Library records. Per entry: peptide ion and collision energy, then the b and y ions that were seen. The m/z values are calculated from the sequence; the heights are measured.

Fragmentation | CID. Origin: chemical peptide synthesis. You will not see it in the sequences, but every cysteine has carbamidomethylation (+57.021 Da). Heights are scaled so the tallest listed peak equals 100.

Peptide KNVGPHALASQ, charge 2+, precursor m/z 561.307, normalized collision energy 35
234.108 46 y2
243.145 4 b2
305.146 16 y3
317.177 3 b6²⁺
342.214 11 b3
352.696 5 b7²⁺
390.704 1 y8²⁺
399.235 10 b4
409.238 13 b8²⁺
418.230 16 y4
440.238 1 y9²⁺
444.756 51 b9²⁺
488.272 100 b10²⁺
489.267 30 y5
496.288 9 b5
497.259 14 y10²⁺
626.326 9 y6
633.347 37 b6
704.384 46 b7
723.378 20 y7
780.400 38 y8
817.468 68 b8
879.468 19 y9
888.505 94 b9
975.537 58 b10
993.511 41 y10

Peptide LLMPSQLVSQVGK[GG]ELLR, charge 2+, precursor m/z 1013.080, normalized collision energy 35
401.287 4 y3
530.330 11 y4
670.359 3 b6
742.433 2 y12²⁺
772.468 7 y5
783.443 5 b7
785.949 3 y13²⁺
829.489 41 y6
834.476 100 y14²⁺
882.512 10 b8
899.996 48 y15²⁺
928.557 19 y7
956.538 11 y16²⁺
969.544 5 b9
1056.616 12 y8
1097.602 4 b10
1143.648 50 y9
1196.671 9 b11
1242.716 23 y10
1253.692 1 b12
1355.801 12 y11
1483.859 3 y12
1495.830 5 b13
1570.891 3 y13
1624.873 2 b14
1667.944 8 y14
1737.957 2 b15
1851.041 3 b16

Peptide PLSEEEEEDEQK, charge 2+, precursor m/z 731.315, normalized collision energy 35
275.171 14 y2
298.176 43 b3
404.214 14 y3
427.219 57 b4
519.241 71 y4
556.261 57 b5
648.284 57 y5
682.789 29 y11²⁺
685.304 43 b6
777.326 71 y6
814.346 29 b7
906.369 71 y7
943.389 29 b8
1035.411 100 y8
1058.416 14 b9
1164.454 43 y9

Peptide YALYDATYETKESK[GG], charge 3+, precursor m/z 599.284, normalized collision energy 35
235.108 100 b2
261.156 23 y1
303.166 15 y4²⁺
348.192 45 b3
353.690 5 y5²⁺
418.211 2 y6²⁺
477.230 9 y3
499.743 23 y7²⁺
511.255 11 b4
550.267 13 y8²⁺
585.786 12 y9²⁺
605.325 8 y4
626.282 9 b5
643.299 68 y10²⁺
660.311 2 b11²⁺
697.319 8 b6
706.373 35 y5
768.349 5 b13²⁺
798.367 11 b7
816.891 89 y13²⁺
835.416 26 y6
961.430 3 b8
998.479 8 y7
1090.473 3 b9
1099.527 3 y8
1170.564 2 y9
1191.520 1 b10

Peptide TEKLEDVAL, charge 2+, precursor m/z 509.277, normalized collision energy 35
203.139 31 y2
231.098 8 b2
302.207 2 y3
359.193 4 b3
394.232 7 y7²⁺
408.211 18 b7²⁺
417.234 8 y4
443.729 100 b8²⁺
472.277 4 b4
546.277 2 y5
601.319 17 b5
659.361 3 y6
716.346 7 b6
787.456 25 y7
815.415 58 b7
886.452 61 b8

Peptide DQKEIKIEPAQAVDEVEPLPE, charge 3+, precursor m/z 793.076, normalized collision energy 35
245.113 8 y2
455.250 5 y4
640.846 2 b11²⁺
676.364 1 b12²⁺
725.899 2 b13²⁺
897.468 4 b16²⁺
961.989 26 b17²⁺
1010.515 1 b18²⁺
1067.568 100 y19²⁺

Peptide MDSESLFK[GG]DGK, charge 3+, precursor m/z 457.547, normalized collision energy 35
147.113 2 y1
204.134 27 y2
247.075 16 b2
281.153 6 y4²⁺
319.161 26 y3
334.107 2 b3
354.687 45 y5²⁺
411.229 5 y6²⁺
463.149 3 b4
519.267 3 y8²⁺
526.740 4 b8²⁺
550.181 12 b5
561.299 42 y4
562.783 50 y9²⁺
584.253 43 b9²⁺
612.764 3 b10²⁺
620.296 100 y10²⁺
663.265 19 b6
708.367 40 y5
810.334 2 b7
821.452 2 y6
908.484 5 y7
1037.526 1 y8

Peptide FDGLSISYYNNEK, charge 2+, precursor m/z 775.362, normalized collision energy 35
263.103 4 b2
320.124 12 b3
390.198 3 y3
433.208 8 b4
504.241 11 y4
520.240 5 b5
615.804 3 y10²⁺
633.324 13 b6
644.314 5 y11²⁺
667.305 30 y5
720.356 4 b7
830.368 29 y6
883.420 4 b8
917.400 100 y7
1030.484 27 y8
1046.483 3 b9
1117.516 58 y9
1160.526 2 b10
1230.600 2 y10
1287.622 4 y11
1403.611 2 b12

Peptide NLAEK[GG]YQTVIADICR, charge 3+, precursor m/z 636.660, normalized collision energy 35
228.134 13 b2
282.134 1 y4²⁺
299.171 10 b3
317.652 2 y5²⁺
335.150 7 y2
374.195 10 y6²⁺
417.211 1 b6²⁺
423.729 5 y7²⁺
428.214 7 b4
448.234 52 y3
474.253 6 y8²⁺
481.241 6 b7²⁺
531.764 8 b8²⁺
538.282 4 y9²⁺
563.261 52 y4
581.299 49 b9²⁺
619.814 12 y10²⁺
670.352 8 b5
673.359 16 b11²⁺
730.873 9 b12²⁺
740.882 5 y11²⁺
747.382 90 y6
787.415 8 b13²⁺
805.404 16 y12²⁺
833.415 8 b6
840.922 100 y13²⁺
846.450 9 y7
867.430 7 b14²⁺
897.464 3 y14²⁺
947.498 6 y8
961.474 5 b7
1062.521 4 b8
1161.590 8 b9